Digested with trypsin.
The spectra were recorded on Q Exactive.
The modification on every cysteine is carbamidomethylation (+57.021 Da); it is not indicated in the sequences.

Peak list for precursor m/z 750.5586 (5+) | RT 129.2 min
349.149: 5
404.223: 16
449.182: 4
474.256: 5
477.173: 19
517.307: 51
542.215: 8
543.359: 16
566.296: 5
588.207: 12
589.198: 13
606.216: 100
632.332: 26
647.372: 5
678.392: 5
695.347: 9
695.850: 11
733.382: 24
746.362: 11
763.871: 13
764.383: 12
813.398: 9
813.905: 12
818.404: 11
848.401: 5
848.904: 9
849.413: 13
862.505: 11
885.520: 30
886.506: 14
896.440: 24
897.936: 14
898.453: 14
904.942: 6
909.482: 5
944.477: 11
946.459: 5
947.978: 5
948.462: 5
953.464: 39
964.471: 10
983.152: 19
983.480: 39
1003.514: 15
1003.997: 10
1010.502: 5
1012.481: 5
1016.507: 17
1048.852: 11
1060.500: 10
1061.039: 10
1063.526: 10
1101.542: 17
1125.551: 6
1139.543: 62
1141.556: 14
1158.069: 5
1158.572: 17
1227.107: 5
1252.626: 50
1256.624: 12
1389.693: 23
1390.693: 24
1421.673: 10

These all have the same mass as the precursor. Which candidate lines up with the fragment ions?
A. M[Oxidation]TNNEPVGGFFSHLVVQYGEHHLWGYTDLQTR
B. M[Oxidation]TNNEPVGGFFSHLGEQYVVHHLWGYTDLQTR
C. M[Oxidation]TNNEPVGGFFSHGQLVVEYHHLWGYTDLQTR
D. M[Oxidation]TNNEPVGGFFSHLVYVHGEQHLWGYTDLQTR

M[Oxidation]TNNEPVGGFFSHLGEQYVVHHLWGYTDLQTR, choice B. Matched b and y fragment ions: 16 for A, 18 for B, 15 for C and 15 for D.

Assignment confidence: almost certain
Explained peaks:
404.223: y3
449.182: a4
477.173: b4
517.307: y4
542.215: b5-CH4SO
588.207: b5-H2O
589.198: b5-NH3
606.216: b5
632.332: y5
695.347: y11²⁺
695.850: y11²⁺ M+1
733.382: y6
763.871: y12²⁺
813.398: y13²⁺
813.905: y13²⁺ M+1
896.440: y7
944.477: y15²⁺
953.464: y8
983.152: y25³⁺
983.480: y25³⁺ M+1
1101.542: y18²⁺
1139.543: y9
1158.069: y19²⁺
1252.626: y10
1389.693: y11
1390.693: y11 M+1